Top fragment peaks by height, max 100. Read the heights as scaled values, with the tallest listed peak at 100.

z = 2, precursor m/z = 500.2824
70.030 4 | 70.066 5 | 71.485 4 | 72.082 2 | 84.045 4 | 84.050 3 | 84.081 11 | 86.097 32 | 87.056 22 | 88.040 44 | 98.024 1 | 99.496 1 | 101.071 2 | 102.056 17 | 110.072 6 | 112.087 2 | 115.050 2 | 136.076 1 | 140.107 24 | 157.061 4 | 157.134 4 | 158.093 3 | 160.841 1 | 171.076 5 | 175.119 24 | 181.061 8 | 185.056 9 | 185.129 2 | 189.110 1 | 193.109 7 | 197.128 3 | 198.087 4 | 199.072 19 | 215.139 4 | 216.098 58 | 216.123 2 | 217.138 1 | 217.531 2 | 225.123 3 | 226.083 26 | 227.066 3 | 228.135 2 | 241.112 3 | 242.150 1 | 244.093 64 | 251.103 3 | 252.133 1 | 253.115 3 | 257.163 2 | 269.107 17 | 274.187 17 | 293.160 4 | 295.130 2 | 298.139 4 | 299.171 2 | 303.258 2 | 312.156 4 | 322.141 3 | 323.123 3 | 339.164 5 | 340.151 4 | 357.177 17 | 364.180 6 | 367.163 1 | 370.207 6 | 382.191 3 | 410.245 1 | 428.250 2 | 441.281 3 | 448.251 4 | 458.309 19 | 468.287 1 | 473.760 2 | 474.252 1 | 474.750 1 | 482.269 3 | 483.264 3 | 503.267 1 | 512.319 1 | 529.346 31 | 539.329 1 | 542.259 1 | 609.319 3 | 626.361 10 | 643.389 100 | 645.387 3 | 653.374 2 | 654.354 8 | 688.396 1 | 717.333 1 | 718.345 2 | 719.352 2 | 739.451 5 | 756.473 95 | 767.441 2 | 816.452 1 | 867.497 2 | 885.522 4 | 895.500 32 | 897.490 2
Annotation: 72.08 Imm-V | 84.05 Imm-E-H2O | 86.10 Imm-L/I | 87.06 a(1) | 102.06 Imm-E | 112.09 Imm-R-NH3 | 158.09 y(1)-NH3 | 175.12 y(1) | 216.10 a(2) | 226.08 b(2)-H2O | 227.07 b(2)-NH3 | 228.14 internal LN | 244.09 b(2) | 257.16 y(2)-NH3 | 274.19 y(2) | 299.17 internal LNA | 339.16 b(3)-H2O | 340.15 b(3)-NH3 | 357.18 b(3) | 370.21 internal NAK[Propionyl] | 441.28 y(3)-NH3 | 458.31 y(3) | 512.32 y(4)-NH3 | 529.35 y(4) | 542.26 b(5) | 626.36 y(5)-NH3 | 643.39 y(5) | 739.45 y(6)-NH3 | 756.47 y(6) | 885.52 y(7)
Peptide call: NELNAK[Propionyl]VR
Confidence: 0.90
Other candidates: none found
Theoretical neutral mass: 998.5509 Da
Precursor mass error: -0.6 ppm
Bonds covered: 7 of 7
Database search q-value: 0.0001
Measured neutral mass: 998.550 Da

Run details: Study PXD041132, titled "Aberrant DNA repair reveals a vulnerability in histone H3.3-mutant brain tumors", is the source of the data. Sample species: Homo sapiens. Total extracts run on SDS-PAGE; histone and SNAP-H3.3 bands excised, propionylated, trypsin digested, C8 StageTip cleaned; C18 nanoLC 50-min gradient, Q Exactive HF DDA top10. Proteolysis was carried out with trypsin. Spectra were acquired by HCD fragmentation; the instrument was Q Exactive HF.